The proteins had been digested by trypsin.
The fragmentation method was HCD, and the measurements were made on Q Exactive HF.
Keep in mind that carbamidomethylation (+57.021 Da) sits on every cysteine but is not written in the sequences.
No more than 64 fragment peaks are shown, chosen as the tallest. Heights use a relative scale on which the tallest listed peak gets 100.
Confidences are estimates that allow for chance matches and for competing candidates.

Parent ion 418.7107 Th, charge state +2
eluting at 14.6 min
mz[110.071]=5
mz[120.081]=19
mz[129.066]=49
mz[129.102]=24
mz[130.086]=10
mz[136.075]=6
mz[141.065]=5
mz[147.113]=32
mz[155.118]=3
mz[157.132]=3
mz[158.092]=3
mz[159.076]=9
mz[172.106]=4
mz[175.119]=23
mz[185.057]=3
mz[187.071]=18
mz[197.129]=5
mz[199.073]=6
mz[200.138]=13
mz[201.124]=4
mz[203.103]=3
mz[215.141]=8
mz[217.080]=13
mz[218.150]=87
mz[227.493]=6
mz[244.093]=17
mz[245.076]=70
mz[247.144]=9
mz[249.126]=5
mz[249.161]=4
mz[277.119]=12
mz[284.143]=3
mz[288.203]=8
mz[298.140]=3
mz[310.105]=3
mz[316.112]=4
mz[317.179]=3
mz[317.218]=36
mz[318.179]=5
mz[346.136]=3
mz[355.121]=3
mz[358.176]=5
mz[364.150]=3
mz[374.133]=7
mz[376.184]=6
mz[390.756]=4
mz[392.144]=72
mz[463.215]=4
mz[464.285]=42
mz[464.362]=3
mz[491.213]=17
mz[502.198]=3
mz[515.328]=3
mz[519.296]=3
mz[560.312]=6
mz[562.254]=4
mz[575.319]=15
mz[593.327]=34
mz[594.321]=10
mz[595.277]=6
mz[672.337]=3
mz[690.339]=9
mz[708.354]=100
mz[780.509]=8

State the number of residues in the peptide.
Peptide length = 8 residues.

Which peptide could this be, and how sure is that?
- GADEFVAK (99%)

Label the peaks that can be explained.
708.354,y6
218.150,y2
392.144,int DEF
245.076,int DE
129.066,b2
464.285,y4
317.218,y3
593.327,y5
147.113,y1
129.102,y1-H2O
120.081,immonium F
187.071,int AD
491.213,int DEFV
244.093,b3
575.319,y5-H2O
217.080,int DE-CO
200.138,y2-H2O
277.119,int EF
130.086,y1-NH3
247.144,int FV
690.339,y6-H2O
159.076,int AD-CO
374.133,int DEF-H2O
376.184,int EFV
358.176,int EFV-H2O
318.179,int FVA
316.112,int ADE
201.124,y2-NH3
502.198,b5-H2O
355.121,b4-H2O

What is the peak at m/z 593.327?
For m/z 593.327, the assignment is y5: the last 5 residues (EFVAK), charge 1+.